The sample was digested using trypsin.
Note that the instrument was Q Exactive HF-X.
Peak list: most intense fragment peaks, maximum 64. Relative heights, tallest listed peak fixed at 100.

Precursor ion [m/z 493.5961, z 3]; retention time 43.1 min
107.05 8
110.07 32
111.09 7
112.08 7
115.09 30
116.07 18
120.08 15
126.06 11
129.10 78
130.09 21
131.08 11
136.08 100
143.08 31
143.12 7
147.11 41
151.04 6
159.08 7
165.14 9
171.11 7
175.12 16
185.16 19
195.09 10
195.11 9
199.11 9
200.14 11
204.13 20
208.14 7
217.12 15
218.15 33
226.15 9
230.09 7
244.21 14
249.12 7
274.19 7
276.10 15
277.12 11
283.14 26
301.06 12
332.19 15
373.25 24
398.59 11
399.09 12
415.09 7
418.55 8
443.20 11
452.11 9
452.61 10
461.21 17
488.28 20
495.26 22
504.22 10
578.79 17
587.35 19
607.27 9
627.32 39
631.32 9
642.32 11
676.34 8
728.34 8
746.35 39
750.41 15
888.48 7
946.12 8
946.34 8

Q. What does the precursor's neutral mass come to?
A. Subtract 1.00728 from the m/z and multiply the result by 3: 1477.766 Da.

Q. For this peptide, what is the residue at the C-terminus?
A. Arginine, i.e. R.

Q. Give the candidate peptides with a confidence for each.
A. KPPPDGHYVDVVR (almost certain, 99%)

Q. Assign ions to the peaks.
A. 175.12 = y1, 274.19 = y2, 373.25 = y3, 488.28 = y4, 587.35 = y5, 750.41 = y6, 578.79 = y10++, 627.32 = y11++, 418.55 = y11+++, 226.15 = b2, 208.14 = b2-H2O, 504.22 = PPDGH internal, 110.07 = imm H, 136.08 = imm Y